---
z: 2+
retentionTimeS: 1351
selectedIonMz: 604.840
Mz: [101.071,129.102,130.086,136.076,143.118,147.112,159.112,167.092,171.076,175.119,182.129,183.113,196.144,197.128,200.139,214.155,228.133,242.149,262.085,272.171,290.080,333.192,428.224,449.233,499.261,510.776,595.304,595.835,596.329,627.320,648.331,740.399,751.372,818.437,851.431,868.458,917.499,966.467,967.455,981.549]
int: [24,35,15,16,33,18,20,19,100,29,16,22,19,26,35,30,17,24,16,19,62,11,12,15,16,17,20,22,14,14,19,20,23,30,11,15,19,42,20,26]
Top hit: QVLQLQASH[+57.0215]K
Est. probability: 75%
Precursor neutral mass: 1207.665 Da
Fragment annotation:
a2: 200.139
y1-H2O: 129.102
y8: 981.549
a1: 101.071
precursor-H2O^2: 595.835
y6: 740.399
y1: 147.112
b2: 228.133
y4: 499.261
y7: 868.458
y1-NH3: 130.086
y5: 627.320
precursor-NH3^2: 596.329
y3: 428.224
y7-NH3: 851.431

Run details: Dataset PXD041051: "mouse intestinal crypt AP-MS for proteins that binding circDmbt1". Taxonomy: Mus musculus. Sample conditions: material: intestinal crypt protein extract; treatment: circDmbt1 RNA probe pull-down; extract: biotin RNA probe pull-down eluate. The digest was prepared with trypsin. Fragmentation was carried out by HCD, with Q Exactive as the instrument.